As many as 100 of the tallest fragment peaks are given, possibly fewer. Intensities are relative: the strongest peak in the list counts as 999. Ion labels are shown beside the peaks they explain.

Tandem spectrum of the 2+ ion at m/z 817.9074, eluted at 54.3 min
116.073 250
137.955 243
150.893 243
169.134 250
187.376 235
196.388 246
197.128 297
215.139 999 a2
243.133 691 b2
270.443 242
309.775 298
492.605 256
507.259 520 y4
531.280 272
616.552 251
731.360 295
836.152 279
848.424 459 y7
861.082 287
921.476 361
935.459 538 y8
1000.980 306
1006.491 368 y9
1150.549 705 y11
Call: EIIEGSASQNVSC[Carbamidomethyl]LK
How sure: 90%
Precursor mass error: +1.3 ppm
Explained intensity: 48%
Bond coverage: 6 of 14
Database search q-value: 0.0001
Protein: Retinol dehydrogenase 12, like (rdh12l, A0A671WKX3)
Protein's organism: Sparus aurata
Residues the ladder does not order: E1-I2, I3-E4, G5-S6, Q9-V11, S12-K15

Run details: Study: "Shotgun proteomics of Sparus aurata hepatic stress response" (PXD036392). Organism: Sparus aurata. Peptides were generated by digestion with trypsin. Tandem mass spectra were obtained on Q Exactive.